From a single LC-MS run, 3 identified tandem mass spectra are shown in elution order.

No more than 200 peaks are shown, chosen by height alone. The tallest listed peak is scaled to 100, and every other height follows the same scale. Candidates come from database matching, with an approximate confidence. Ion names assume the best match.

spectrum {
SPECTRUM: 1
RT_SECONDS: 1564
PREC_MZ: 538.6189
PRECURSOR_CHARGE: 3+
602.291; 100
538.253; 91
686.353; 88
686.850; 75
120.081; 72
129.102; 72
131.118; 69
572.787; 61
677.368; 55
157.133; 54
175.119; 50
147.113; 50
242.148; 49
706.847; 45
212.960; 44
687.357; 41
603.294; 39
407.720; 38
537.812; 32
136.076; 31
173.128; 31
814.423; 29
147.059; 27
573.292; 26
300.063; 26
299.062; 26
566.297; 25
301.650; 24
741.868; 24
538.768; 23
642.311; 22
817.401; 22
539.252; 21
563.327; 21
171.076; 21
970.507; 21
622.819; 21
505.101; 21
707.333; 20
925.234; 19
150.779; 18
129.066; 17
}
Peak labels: y1 +R (175.119); y5 (563.327); y7 +GG (677.368); y8 +H (814.423); y8^2 (407.720); y10 +GV (970.507); y11^2 +C(pam) (572.787); y14^2 +GAV (686.353); b2 +LQ (242.148); b13^2 (622.819); y15-17^2 (741.868); y11^2+i (573.292); y14^2+i (686.850); y14^2+2i (687.357)
Proposed peptide: LQGAVC(pam)GVHGGPPPPR picked at isotope +1
How sure: firm
Alternative assignments: none close
Modified residues: propionamide on C6 | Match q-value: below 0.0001 | Residues the ladder does not order: L1-Q2, G3-V5, G7-V8

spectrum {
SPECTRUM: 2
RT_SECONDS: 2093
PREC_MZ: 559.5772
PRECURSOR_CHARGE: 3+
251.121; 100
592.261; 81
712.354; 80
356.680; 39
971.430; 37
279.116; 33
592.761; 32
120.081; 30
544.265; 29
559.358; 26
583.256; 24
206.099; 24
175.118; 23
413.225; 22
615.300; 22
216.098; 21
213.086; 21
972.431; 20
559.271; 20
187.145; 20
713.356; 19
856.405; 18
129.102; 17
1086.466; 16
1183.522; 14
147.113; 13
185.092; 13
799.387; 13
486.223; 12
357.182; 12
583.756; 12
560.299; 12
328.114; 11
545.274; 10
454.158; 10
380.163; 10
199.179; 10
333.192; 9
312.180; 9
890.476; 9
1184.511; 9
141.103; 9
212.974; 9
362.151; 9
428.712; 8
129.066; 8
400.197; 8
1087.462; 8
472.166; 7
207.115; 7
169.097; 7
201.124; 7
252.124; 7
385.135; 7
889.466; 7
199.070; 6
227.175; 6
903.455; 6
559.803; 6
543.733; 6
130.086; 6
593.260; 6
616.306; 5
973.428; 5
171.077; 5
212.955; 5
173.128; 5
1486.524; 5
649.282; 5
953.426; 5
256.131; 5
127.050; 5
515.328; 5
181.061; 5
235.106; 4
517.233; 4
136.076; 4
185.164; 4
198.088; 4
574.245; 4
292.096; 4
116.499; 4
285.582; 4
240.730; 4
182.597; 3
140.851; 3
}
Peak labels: y1 +R (175.118); y2 +H (312.180); y3 +T (413.225); y3^2 (207.115); y4 +M (544.265); y5 +A (615.300); y6 +P (712.354); y6^2 (356.680); y7 +S (799.387); y7^2 (400.197); y8 +G (856.405); y8^2 (428.712); y9 +N(deam) (971.430); y9^2 (486.223); y10 +D (1086.466); y10^2 (543.733); y11 +P (1183.522); y11^2 (592.261); y12^2 +N (649.282); b2 +MF (279.116); b3 +T (380.163); y9-18 (953.426); y11-18^2 (583.256); b3-18 (362.151); a2 (251.121); int PA-28 (141.103); int PA (169.097); int SP (185.092); int TN-18 (198.088); int PD (213.086); int TN (216.098); int SPA (256.131); int PDN(deam) (328.114); int PDN(deam)G (385.135); int PDN(deam)GS (472.166); imm. F (120.081); a2+i (252.124); y6^2+i (357.182); y4+i (545.274); y11-18^2+i (583.756); y11^2+i (592.761); y11^2+2i (593.260); y5+i (616.306); y6+i (713.356); y9+i (972.431); y9+2i (973.428); y10+i (1087.462)
Proposed peptide: MFTNPDN(deam)GSPAMTHR
How sure: firm
Alternative assignments: none close
Modified residues: deamidation on N7 | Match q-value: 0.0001 | Residues the ladder does not order: M1-F2

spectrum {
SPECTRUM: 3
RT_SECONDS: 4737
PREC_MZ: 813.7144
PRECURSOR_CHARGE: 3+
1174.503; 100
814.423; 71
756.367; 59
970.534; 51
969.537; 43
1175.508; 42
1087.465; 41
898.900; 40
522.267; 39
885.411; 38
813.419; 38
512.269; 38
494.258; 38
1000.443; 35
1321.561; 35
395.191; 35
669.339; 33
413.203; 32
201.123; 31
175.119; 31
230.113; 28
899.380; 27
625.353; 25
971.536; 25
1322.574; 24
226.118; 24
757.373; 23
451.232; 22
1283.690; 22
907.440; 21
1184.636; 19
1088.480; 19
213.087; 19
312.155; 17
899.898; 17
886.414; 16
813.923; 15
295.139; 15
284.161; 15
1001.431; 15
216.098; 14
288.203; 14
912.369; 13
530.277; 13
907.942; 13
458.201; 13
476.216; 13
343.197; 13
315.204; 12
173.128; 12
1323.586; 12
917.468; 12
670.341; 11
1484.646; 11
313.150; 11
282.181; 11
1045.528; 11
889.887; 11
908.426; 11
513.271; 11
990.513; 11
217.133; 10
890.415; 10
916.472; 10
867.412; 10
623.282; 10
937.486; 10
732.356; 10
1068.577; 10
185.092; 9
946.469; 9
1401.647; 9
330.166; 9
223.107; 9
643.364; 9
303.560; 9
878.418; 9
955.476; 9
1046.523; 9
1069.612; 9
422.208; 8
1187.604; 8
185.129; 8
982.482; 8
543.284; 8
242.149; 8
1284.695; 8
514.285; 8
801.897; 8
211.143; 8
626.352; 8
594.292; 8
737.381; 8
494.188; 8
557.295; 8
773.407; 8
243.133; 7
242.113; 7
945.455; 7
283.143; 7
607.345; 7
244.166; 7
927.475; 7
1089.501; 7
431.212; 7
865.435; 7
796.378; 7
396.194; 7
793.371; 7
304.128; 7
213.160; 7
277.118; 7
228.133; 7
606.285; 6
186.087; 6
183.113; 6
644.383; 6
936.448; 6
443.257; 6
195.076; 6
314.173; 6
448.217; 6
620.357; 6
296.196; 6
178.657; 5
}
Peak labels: y1 +R (175.119); y2 +I (288.203); y3 +M(diox) (451.232); y3^2 (226.118); y4 +A (522.267); y5 +F (669.339); y6 +S (756.367); y7 +E (885.411); y8 +D (1000.443); y9 +S (1087.465); y10 +S (1174.503); y11 +F (1321.561); y12 +Y (1484.646); y16^2 (898.900); b3 +ETV (330.166); b4 +T (431.212); b5 +V (530.277); b6 +L (643.364); y7-18 (867.412); y16-18^2 (889.887); b2-18 (213.087); b3-18 (312.155); b4-18 (413.203); b5-18 (512.269); b6-18 (625.353); b10-18 (937.486); int TV-28 (173.128); int TV-18 (183.113); int TV (201.123); int LP (211.143); int VL (213.160); int GAS (216.098); int PGAS (313.150); int PGASY (476.216); int PGASYF (623.282); b5-18+i (513.271); b6-18+i (626.352); y5+i (670.341); y6+i (757.373); y7+i (886.414); y10+i (1175.508); y11+i (1322.574); y11+2i (1323.586)
Proposed peptide: ETVTVLPGASYFSSDESFAM(diox)IR
How sure: good
Alternative assignments: none close
Modified residues: dioxidation on M20 | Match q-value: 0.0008 | Residues the ladder does not order: E1-V3, P7-S10

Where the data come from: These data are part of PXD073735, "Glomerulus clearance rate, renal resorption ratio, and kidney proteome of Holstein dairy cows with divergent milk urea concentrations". Sample source (organism): Bos taurus. Experimental condition: strain: German Holstein; material: kidney cortex and medulla; medium: total mixed ration, 15% crude protein. Proteins were cut into peptides with trypsin. Recorded on Q Exactive HF.